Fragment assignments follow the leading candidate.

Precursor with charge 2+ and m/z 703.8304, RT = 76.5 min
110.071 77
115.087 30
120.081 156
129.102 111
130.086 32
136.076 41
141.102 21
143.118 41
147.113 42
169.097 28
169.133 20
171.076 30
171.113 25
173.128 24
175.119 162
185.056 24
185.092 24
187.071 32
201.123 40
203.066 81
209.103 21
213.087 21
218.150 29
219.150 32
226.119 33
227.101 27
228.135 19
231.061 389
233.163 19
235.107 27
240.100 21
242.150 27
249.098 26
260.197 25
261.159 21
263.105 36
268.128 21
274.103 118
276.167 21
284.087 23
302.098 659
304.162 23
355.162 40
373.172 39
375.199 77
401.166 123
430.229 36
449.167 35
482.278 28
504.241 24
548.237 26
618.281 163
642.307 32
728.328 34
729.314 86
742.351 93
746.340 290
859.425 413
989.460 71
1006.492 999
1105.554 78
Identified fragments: 175.12: y(1) +R, 304.16: y(2) +E, 375.20: y(3) +A, 504.24: y(4) +E, 618.28: y(5) +N, 746.34: y(6) +Q, 859.43: y(7) +L, 1006.49: y(8) +F, 1105.55: y(9) +V, 231.06: b(2) +DD, 302.10: b(3) +A, 401.17: b(4) +V, 548.24: b(5) +F, 728.33: y(6)-H2O, 729.31: y(6)-NH3, 989.46: y(8)-NH3, 284.09: b(3)-H2O, 203.07: a(2), 274.10: a(3), 373.17: a(4), 143.12: int. AV-CO, 171.11: int. AV, 187.07: int. DA, 233.16: int. FL-CO, 242.15: int. LQ, 261.16: int. FL, 120.08: imm F
Candidates, best first:
* DDAVFLQNEAER (0.99)
Modifications: none
Molecular formula: C59H91N17O23
Calculated monoisotopic mass: 1405.6474 Da
Mass error: -0.8 ppm
Intensity explained: 78%
Taxon: Mus musculus
Residues the ladder does not order: none

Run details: organism=Mus musculus. Experimental condition: material: inferior vena cava tissue; time: postoperative day 7. Peptides were produced with trypsin as the protease. Measurements were performed with Q Exactive HF as the instrument.